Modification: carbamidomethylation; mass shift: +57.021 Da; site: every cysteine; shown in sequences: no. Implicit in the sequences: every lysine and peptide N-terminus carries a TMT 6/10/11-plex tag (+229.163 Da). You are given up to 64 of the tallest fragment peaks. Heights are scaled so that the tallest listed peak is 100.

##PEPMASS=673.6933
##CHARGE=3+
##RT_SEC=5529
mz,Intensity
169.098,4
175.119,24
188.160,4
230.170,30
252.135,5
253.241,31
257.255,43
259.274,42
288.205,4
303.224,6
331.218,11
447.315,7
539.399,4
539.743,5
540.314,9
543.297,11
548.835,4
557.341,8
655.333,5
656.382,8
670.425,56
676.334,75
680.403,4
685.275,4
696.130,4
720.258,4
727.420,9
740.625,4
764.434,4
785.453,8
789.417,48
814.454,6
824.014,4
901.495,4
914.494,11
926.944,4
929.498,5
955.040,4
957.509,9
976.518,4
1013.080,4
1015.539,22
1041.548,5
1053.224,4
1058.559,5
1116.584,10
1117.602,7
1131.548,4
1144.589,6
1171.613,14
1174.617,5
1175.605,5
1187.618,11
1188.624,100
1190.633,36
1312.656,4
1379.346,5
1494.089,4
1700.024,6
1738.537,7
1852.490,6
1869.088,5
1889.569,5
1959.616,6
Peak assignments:
m/z 230.170: whole tag
m/z 331.218: a1
m/z 1187.618: y9-H2O
m/z 543.297: b3
m/z 727.420: b5
m/z 656.382: b4
m/z 447.315: y2
m/z 814.454: b6
m/z 764.434: y5
m/z 976.518: y7-H2O
Best hit: EPSIASNPTEDTTAK (fairly confident)
Mods: only the fixed ones; Calculated monoisotopic mass: 2018.0574 Da; Error: +0.4 ppm; Share of listed intensity explained: 12%; Source protein: SCO-spondin (MGAL_10B040589, A0A8B6DPQ0); Protein positions: 787-801; Species: Mytilus galloprovincialis; Precursor neutral mass: 2018.058 Da

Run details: The material is from Mytilus galloprovincialis. Sample conditions: run type: fraction series; material: gills; mixed conditions: control, solvent control (acetone) and TDCPP 10 µg/L at 7 and 28 days; extract: high pH reversed-phase peptide fraction; fraction: fraction 2. Protease: trypsin. The data come from LTQ Orbitrap Elite.